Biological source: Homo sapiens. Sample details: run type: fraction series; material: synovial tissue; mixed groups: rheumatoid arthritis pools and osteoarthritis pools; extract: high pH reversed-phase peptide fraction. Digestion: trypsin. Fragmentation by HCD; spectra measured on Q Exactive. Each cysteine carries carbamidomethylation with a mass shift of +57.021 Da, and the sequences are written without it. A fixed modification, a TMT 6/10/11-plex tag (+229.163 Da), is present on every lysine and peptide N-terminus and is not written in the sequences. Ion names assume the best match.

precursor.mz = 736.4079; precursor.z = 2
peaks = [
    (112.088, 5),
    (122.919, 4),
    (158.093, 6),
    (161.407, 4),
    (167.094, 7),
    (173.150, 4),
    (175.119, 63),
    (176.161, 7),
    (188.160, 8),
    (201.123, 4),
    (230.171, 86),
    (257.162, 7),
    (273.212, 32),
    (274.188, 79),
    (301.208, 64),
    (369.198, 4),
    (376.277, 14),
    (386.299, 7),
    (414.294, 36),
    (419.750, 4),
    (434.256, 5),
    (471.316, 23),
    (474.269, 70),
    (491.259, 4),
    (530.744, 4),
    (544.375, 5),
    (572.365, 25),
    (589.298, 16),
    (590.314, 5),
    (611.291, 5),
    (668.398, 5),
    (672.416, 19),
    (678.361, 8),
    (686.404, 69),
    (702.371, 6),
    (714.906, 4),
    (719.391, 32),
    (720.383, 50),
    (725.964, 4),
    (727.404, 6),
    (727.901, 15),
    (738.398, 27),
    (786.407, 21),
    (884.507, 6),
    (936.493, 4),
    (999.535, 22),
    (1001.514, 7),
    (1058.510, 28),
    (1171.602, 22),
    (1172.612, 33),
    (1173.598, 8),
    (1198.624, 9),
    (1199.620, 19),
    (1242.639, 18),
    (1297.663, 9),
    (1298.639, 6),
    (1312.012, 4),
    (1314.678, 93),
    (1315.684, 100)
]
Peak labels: 112.088 [immonium R-NH3], 158.093 [y1-NH3], 175.119 [y1], 230.171 [intact tag], 257.162 [y2-NH3], 273.212 [a1], 274.188 [y2], 301.208 [b1], 386.299 [a2], 414.294 [b2], 471.316 [b3], 474.269 [y4], 572.365 [b4], 668.398 [b5-H2O], 686.404 [b5], 727.404 [p-H2O^2], 727.901 [p-NH3^2], 786.407 [y7], 884.507 [b7], 1001.514 [y9], 1058.510 [y10], 1171.602 [y11], 1198.624 [b10]
What it could be:
1) ALGTNPTNAEVR, 0.99
Calculated mass: 1470.7993 Da
Mass error: +1.3 ppm
Share of listed intensity explained: 55%
Bond coverage: 9 of 11
From protein: Myosin light chain 1/3, skeletal muscle isoform (MYL1, P05976)
Position in protein: 81-92
Organism: Homo sapiens
Measured neutral mass: 1470.801 Da